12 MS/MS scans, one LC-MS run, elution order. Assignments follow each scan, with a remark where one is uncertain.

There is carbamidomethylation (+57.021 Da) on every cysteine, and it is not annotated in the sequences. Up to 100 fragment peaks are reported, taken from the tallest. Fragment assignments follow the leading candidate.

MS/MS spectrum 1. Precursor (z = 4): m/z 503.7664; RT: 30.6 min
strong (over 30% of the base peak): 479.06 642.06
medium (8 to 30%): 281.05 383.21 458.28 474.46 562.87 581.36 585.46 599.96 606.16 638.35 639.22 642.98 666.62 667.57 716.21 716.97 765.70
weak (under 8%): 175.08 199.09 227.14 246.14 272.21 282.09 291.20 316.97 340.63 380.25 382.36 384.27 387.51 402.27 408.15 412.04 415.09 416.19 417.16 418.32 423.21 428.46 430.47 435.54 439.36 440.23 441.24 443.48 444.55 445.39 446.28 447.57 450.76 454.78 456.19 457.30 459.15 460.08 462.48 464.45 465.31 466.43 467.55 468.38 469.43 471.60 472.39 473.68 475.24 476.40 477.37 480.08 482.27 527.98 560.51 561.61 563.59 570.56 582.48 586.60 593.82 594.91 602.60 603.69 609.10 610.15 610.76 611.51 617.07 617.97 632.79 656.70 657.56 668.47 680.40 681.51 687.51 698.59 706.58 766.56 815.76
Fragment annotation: y1+ (175.08) | y2+ (246.14) | y3+ or b4+ (383.21) | y4+ (482.27) | y5+ (581.36) | y5+ 13C (582.48) | y16+++ (606.16) | y6+ (680.40) | b13++ (716.21) | b14++ (765.70)
Match: VPEGQKPHCQ[+0.9840]GIVVVHAR, probability 70%; alternatively VPEGQ[+0.9840]KPHCQGIVVVHAR, probability 20%
The site of the modification is ambiguous.
Species: Trypanosoma cruzi
Precursor neutral mass: 2011.036 Da

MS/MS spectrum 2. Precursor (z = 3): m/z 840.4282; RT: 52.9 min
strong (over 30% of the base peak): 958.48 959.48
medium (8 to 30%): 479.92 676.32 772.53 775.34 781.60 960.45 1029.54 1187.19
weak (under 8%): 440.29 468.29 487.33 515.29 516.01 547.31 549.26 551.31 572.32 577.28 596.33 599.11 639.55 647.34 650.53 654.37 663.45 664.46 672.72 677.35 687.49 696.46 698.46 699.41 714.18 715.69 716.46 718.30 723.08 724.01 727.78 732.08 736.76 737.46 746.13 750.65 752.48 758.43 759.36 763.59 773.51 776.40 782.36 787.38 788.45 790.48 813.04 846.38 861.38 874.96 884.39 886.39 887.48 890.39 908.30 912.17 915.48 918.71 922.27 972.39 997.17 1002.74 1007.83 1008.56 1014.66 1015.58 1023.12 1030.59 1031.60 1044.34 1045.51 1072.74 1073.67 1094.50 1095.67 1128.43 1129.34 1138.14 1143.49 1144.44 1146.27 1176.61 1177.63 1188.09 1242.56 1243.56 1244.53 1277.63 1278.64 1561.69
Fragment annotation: y9++ (479.92) | y5+ (577.28) | b6+ (647.34) | y6+ (676.32) | y6+ 13C (677.35) | b15-H2O++ (772.53) | b7+ (775.34) | b7+ 13C (776.40) | b15++ (781.60) | y7+ (790.48) | y8+ (861.38) | y9+ (958.48) | y9+ 13C (959.48) | y10+ (1029.54) | y10+ 13C (1030.59) | y21++ (1095.67) | b11+ (1143.49) | y11+ (1176.61) | y11+ 13C (1177.63) | b23++ (1187.19) | b12+ (1242.56) | b12+ 13C (1243.56) | y12+ (1277.63) | y12+ 13C (1278.64) | b15+ (1561.69)
Match: VETGT[+27.9949]MKPGDVVTFAPANVTTEVK, probability 60%; alternatively VET[+27.9949]GTMKPGDVVTFAPANVTTEVK, probability 15%; alternatively [+27.9949]-VETGTMKPGDVVTFAPANVTTEVK, probability 10%
The site of the modification is ambiguous.
Species: Trypanosoma cruzi
Precursor neutral mass: 2518.263 Da

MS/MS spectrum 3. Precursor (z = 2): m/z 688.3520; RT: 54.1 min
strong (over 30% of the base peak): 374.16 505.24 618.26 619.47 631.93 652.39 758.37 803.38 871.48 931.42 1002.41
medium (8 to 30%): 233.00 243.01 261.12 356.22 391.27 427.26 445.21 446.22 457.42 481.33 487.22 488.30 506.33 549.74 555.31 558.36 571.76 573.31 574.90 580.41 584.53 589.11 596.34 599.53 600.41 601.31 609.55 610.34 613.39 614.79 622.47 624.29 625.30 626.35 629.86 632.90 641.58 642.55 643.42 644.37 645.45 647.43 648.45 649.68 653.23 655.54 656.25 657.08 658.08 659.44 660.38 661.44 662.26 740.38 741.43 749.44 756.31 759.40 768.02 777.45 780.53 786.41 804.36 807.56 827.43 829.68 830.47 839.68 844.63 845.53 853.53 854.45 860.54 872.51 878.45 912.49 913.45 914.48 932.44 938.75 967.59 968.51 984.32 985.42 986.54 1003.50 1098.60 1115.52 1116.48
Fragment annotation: b2-H2O+ (243.01) | b2+ (261.12) | b3-H2O+ (356.22) | b3+ (374.16) | y3+ (391.27) | b4-H2O+ (427.26) | b4+ (445.21) | b4+ 13C (446.22) | y4-H2O+ (487.22) | y4+ (505.24) | y4+ 13C (506.33) | b5-H2O+ (555.31) | b5+ (573.31) | y5+ (618.26) | y11++ (631.93) | b7-H2O+ (740.38) | b7+ (758.37) | b7+ 13C (759.40) | y7+ (803.38) | y7+ 13C (804.36) | b8-NH3+ (854.45) | b8+ (871.48) | b8+ 13C (872.51) | y8+ (931.42) | y8+ 13C (932.44) | b9-NH3+ (968.51) | b9+ or y9-NH3+ (985.42) | y9+ (1002.41) | y9+ 13C (1003.50) | y10+ (1115.52) | y10+ 13C (1116.48)
Match: [+42.0106]-AFLAQNAINTDR, probability 85%
Species: Trypanosoma cruzi
Precursor neutral mass: 1374.689 Da
Stretches of unproven order: N6-A7, T10-R12

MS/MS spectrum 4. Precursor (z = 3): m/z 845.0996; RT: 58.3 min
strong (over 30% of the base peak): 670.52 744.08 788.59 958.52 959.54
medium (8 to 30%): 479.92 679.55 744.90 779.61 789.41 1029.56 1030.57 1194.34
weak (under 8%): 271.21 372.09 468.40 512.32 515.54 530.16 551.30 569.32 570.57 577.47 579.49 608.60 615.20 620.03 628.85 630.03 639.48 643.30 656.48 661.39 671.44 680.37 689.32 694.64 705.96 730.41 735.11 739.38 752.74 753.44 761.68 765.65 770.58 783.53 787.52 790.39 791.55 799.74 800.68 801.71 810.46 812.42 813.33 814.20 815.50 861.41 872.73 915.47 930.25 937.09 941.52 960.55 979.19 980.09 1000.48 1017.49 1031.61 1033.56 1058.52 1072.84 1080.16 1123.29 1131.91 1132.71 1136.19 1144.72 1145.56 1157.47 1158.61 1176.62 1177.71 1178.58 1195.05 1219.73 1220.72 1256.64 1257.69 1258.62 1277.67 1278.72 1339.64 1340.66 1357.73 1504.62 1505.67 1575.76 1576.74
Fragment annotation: y9++ (479.92) | b5+ (530.16) | b12++ (628.85) | y12++ (639.48) | b6-H2O+ (643.30) | b6+ (661.39) | b13-H2O++ (670.52) | b13++ (679.55) | b14-H2O++ (744.08) | b15-H2O++ (779.61) | b15++ (788.59) | a9+ (915.47) | y9+ (958.52) | y9+ 13C (959.54) | b19++ (979.19) | y10+ (1029.56) | y10+ 13C (1030.57) | b10+ (1058.52) | b22++ (1144.72) | b11+ (1157.47) | y11+ (1176.62) | y11+ 13C (1177.71) | b23++ (1194.34) | b12+ (1256.64) | b12+ 13C (1257.69) | y12+ (1277.67) | b13-H2O+ (1339.64) | b15+ (1575.76)
Match: [+42.0106]-VETGTMKPGDVVTFAPANVTTEVK, probability 85%
Species: Trypanosoma cruzi
Precursor neutral mass: 2532.277 Da
Stretches of unproven order: V1-T5, K7-D10, P16-V19, T20-E22

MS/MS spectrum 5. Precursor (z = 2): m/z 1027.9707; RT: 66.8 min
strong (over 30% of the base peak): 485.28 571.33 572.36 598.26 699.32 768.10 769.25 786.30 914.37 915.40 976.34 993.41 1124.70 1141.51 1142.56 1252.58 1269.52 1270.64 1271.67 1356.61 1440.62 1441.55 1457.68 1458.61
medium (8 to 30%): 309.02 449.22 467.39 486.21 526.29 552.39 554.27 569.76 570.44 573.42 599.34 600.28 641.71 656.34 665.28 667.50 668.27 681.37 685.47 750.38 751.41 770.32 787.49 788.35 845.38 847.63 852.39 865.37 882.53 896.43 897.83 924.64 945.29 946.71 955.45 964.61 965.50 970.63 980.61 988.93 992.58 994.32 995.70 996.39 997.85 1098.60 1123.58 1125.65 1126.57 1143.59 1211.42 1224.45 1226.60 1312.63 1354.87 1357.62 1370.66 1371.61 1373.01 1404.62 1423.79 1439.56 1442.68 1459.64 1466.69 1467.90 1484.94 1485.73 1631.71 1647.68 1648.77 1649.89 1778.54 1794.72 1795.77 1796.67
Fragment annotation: b4+ (485.28) | b4+ 13C (486.21) | y4+ (571.33) | b5+ (598.26) | b5+ 13C (599.34) | b6+ (685.47) | y5+ (699.32) | y6-NH3+ (769.25) | y6-NH3+ 13C (770.32) | y6+ (786.30) | y6+ 13C (787.49) | b8-H2O+ (896.43) | y7+ (914.37) | y7+ 13C (915.40) | b10-H2O+ (1123.58) | y9+ (1141.51) | y9+ 13C (1142.56) | y10+ (1269.52) | y10+ 13C (1270.64) | b12+ (1356.61) | b12+ 13C (1357.62) | y11+ (1370.66) | y11+ 13C (1371.61) | y12-H2O+ (1439.56) | y12-NH3+ (1440.62) | y12-NH3+ 13C (1441.55) | y12+ (1457.68) | b13-H2O+ (1466.69) | b14+ (1647.68) | b14+ 13C (1648.77) | b15+ (1794.72)
Match: [+26.0157]-ELTDISTQLNQSQYM[+15.9949]NQ, probability 85%
Species: Trypanosoma cruzi
Precursor neutral mass: 2053.927 Da
Stretches of unproven order: E1-D4, L9-N10, N16-Q17

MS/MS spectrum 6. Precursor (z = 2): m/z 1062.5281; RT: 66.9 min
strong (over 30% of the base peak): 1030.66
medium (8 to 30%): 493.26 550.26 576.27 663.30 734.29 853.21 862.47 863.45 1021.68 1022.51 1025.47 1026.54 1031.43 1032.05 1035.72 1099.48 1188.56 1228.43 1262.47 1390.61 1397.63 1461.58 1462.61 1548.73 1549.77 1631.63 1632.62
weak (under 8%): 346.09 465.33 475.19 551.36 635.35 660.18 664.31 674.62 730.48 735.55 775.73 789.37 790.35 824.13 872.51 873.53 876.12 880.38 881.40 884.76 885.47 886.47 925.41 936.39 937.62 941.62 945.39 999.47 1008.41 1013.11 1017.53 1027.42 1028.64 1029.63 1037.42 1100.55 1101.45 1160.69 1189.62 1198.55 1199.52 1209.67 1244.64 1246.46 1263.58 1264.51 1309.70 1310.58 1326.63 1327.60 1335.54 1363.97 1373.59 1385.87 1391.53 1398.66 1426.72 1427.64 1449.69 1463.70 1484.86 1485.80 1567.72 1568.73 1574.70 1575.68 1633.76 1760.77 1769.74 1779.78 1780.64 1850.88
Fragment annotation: y3+ (346.09) | a4+ (465.33) | b4+ (493.26) | b5+ (550.26) | b5+ 13C (551.36) | y5+ (576.27) | a6+ (635.35) | b6+ (663.30) | b6+ 13C (664.31) | b7+ (734.29) | y7+ (789.37) | y7+ 13C (790.35) | b8+ (862.47) | b8+ 13C (863.45) | y8+ (936.39) | b9-NH3+ (1008.41) | b9+ (1025.47) | b9+ 13C (1026.54) | y9+ (1099.48) | y9+ 13C (1100.55) | b10+ (1188.56) | b10+ 13C (1189.62) | y10+ (1262.47) | y10+ 13C (1263.58) | b11+ (1335.54) | y11-NH3+ (1373.59) | y11+ (1390.61) | y11+ 13C (1391.53) | b12+ (1449.69) | y12+ (1461.58) | y12+ 13C (1462.61) | b13+ (1548.73) | b13+ 13C (1549.77) | y13+ (1574.70) | y13+ 13C (1575.68) | y14+ or b14-H2O+ (1631.63) | b15-H2O+ (1760.77)
Match: [+27.9949]-LTLHGLAQYYM[+15.9949]NVTEAQK, probability 65%; alternatively LT[+27.9949]LHGLAQYYM[+15.9949]NVTEAQK, probability 20%
The site of the modification is ambiguous.
Species: Trypanosoma cruzi
Precursor neutral mass: 2123.042 Da

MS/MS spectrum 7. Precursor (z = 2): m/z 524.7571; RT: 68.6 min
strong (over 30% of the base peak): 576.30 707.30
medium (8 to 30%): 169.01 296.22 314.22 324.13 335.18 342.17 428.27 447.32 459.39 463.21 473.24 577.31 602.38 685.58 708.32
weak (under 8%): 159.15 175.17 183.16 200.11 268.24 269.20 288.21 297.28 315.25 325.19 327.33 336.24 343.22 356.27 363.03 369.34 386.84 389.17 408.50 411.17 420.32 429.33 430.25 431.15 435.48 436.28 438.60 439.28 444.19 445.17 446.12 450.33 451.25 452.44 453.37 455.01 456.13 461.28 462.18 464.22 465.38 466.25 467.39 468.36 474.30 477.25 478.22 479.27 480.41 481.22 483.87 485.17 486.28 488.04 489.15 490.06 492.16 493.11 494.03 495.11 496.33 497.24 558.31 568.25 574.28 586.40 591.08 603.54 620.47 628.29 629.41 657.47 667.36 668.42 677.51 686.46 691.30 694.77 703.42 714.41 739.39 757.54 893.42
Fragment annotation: y1+ (175.17) | a2+ (314.22) | b2-H2O+ (324.13) | y2+ (335.18) | b2+ (342.17) | y6++ (447.32) | y3+ (463.21) | y3+ 13C (464.22) | b3+ (473.24) | b3+ 13C (474.30) | y4+ (576.30) | y4+ 13C (577.31) | b4+ (586.40) | y5+ (707.30) | y5+ 13C (708.32) | y6+ (893.42)
Match: [+42.0106]-LWMLQCR, probability 80%
Precursor neutral mass: 1047.500 Da

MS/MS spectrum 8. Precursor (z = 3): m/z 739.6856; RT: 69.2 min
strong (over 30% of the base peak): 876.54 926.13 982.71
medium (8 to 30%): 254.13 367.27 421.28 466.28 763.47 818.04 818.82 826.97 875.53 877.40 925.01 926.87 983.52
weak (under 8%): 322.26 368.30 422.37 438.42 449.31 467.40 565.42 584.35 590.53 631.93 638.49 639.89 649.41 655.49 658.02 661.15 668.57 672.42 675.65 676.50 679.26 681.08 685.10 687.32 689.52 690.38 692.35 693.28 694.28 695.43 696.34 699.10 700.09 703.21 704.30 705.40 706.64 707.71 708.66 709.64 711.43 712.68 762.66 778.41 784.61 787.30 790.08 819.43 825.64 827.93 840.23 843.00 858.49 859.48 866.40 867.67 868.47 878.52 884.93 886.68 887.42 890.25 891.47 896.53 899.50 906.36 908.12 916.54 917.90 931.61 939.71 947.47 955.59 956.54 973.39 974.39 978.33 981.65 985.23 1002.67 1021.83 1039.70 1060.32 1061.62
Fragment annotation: b2+ (254.13) | b3+ (367.27) | b3+ 13C (368.30) | b4+ (466.28) | b4+ 13C (467.40) | b5+ (565.42) | y6+ (787.30) | y14-H2O++ (818.04) | y14++ (826.97) | y15++ (876.54) | y16++ (926.13) | b8+ (955.59) | y8+ (973.39) | y8+ 13C (974.39) | y17++ (982.71)
Match: [+26.0157]-INLVVQFDMASDADSCLHR, probability 80%
Precursor neutral mass: 2216.035 Da

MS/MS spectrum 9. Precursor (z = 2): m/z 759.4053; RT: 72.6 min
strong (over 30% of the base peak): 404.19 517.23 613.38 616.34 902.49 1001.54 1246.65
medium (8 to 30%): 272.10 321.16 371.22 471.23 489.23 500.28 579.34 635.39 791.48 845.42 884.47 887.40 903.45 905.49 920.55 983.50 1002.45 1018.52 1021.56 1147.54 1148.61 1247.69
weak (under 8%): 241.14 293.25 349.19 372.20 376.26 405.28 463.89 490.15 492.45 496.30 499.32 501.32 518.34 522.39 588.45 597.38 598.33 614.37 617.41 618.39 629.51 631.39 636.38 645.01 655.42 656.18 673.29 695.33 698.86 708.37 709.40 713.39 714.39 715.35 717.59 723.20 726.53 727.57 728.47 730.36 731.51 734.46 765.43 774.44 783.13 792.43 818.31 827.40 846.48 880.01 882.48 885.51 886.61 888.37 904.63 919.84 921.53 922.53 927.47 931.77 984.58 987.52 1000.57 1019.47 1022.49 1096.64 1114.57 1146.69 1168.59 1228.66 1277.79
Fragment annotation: b2+ (241.14) | y2+ (272.10) | y3+ (371.22) | y3+ 13C (372.20) | a3+ (376.26) | b3+ (404.19) | b3+ 13C (405.28) | a4+ (489.23) | b4-H2O+ (499.32) | y4+ (500.28) | b4+ (517.23) | b4+ 13C (518.34) | b5-H2O+ (598.33) | y5+ (613.38) | y5+ 13C (614.37) | b5+ (616.34) | b5+ 13C (617.41) | b6-H2O+ (655.42) | b6+ (673.29) | b7+ (774.44) | y7-H2O+ (827.40) | y7+ (845.42) | y7+ 13C (846.48) | y8-H2O+ (884.47) | b8-H2O+ (887.40) | b8-H2O+ 13C (888.37) | y8+ (902.49) | y8+ 13C (903.45) | b8+ (905.49) | y9-H2O+ (983.50) | b9-H2O+ (1000.57) | y9+ (1001.54) | y9+ 13C (1002.45) | b9+ (1018.52) | b9+ 13C (1019.47) | y10-H2O+ (1096.64) | y10+ (1114.57) | b10+ (1147.54) | b10+ 13C (1148.61) | b11-H2O+ (1228.66) | b11+ (1246.65) | b11+ 13C (1247.69)
Match: [+26.0157]-VDYIVGTMIEVPR, probability 90%
Species: Trypanosoma cruzi
Precursor neutral mass: 1516.796 Da
Stretches of unproven order: V1-D2, P12-R13

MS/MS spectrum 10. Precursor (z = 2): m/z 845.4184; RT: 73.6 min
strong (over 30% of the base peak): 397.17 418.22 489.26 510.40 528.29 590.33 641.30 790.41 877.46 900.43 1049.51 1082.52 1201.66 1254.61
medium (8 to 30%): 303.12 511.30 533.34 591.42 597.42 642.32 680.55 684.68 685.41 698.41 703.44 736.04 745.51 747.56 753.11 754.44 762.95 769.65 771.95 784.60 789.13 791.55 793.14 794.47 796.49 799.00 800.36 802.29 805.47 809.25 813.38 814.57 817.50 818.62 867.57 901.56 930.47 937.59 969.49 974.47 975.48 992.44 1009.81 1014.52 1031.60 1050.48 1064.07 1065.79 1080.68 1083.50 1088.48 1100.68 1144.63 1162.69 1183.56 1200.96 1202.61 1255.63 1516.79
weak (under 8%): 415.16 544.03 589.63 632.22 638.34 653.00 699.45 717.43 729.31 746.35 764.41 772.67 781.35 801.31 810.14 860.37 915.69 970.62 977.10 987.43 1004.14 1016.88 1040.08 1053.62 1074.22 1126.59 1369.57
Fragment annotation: -
Match: no confident match
Precursor neutral mass: 1688.822 Da

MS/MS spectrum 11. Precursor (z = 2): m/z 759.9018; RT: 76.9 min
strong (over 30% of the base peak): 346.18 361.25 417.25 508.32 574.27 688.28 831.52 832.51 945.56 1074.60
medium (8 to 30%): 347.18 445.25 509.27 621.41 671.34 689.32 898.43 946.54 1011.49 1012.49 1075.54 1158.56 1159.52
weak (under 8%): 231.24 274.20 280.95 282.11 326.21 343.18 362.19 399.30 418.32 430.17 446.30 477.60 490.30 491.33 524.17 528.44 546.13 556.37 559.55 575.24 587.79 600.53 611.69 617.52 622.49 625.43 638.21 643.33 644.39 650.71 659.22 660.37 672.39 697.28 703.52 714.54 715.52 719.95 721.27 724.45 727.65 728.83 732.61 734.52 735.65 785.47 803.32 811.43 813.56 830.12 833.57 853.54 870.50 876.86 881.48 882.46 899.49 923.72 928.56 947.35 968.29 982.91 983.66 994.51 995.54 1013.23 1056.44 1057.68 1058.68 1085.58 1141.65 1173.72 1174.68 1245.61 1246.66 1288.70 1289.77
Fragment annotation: b2+ (231.24) | y2+ (274.20) | b3+ (346.18) | y3+ (361.25) | y3+ 13C (362.19) | a4+ (417.25) | b4+ (445.25) | b4+ 13C (446.30) | y4-H2O+ (490.30) | y4+ (508.32) | y4+ 13C (509.27) | b5+ (574.27) | b5+ 13C (575.24) | y5+ (621.41) | y5+ 13C (622.49) | b6-NH3+ (671.34) | b6-NH3+ 13C (672.39) | b6+ (688.28) | b6+ 13C (689.32) | y6+ (734.52) | y6+ 13C (735.65) | b7+ (785.47) | y7+ (831.52) | y7+ 13C (832.51) | a8+ (870.50) | b8-NH3+ (881.48) | b8-NH3+ 13C (882.46) | b8+ (898.43) | b8+ 13C (899.49) | y8+ (945.56) | y8+ 13C (946.54) | b9-NH3+ (994.51) | b9-NH3+ 13C (995.54) | b9+ (1011.49) | b9+ 13C (1012.49) | y9-NH3+ (1057.68) | y9-NH3+ 13C (1058.68) | y9+ (1074.60) | y9+ 13C (1075.54) | b10-NH3+ (1141.65) | b10+ (1158.56) | b10+ 13C (1159.52) | y10+ (1173.72) | y10+ 13C (1174.68) | y11+ (1288.70)
Match: [+26.0157]-FGDVENPLLFSVR, probability 90%
Species: Trypanosoma cruzi
Precursor neutral mass: 1517.789 Da
Stretches of unproven order: F1-G2, V12-R13

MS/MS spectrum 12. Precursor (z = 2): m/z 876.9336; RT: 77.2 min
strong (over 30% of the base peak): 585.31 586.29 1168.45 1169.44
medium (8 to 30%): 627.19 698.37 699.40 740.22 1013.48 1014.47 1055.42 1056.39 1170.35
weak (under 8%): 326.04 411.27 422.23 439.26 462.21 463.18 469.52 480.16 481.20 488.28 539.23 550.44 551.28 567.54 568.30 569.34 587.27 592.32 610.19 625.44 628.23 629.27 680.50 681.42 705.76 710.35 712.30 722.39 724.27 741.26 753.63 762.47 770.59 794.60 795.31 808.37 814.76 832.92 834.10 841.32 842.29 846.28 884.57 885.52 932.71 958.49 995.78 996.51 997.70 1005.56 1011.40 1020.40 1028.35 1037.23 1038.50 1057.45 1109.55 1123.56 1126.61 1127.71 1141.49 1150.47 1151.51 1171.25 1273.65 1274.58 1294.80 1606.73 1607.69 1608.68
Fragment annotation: b4-H2O+ (462.21) | b4+ (480.16) | b4+ 13C (481.20) | y4+ (488.28) | y5-NH3+ (568.30) | y5-NH3+ 13C (569.34) | y5+ (585.31) | y5+ 13C (586.29) | b5+ (627.19) | b5+ 13C (628.23) | y6+ (698.37) | y6+ 13C (699.40) | b6+ (740.22) | b6+ 13C (741.26) | y7+ (884.57) | y8+ (1013.48) | b8+ (1055.42) | y9+ (1126.61) | b9-NH3+ (1151.51) | b9+ (1168.45) | y10+ (1273.65) | y10+ 13C (1274.58)
Match: [+27.9949]-NSSYFIEWIPNNIK, probability 80%; alternatively NS[+27.9949]SYFIEWIPNNIK, probability 10%
The site of the modification is ambiguous.
Precursor neutral mass: 1751.853 Da

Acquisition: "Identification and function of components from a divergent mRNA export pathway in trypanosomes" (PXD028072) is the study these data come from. Species of origin: Trypanosoma cruzi Dm28c. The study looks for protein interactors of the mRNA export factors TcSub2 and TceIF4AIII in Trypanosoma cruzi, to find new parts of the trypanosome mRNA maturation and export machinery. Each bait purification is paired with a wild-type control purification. Affinity-purified proteins were run into 4–12% NuPAGE gel, silver-stained, excised and digested in-gel with trypsin; peptides were analysed by nano LC-MS/MS on C18 with an Orbitrap (data-dependent CID). Experimental condition: strain: Dm28c; treatment: pull-down bait TcSub2. Proteins were subjected to digestion with trypsin. Instrument = LTQ Orbitrap XL ETD. Fragment tolerance: 0.5 m/z.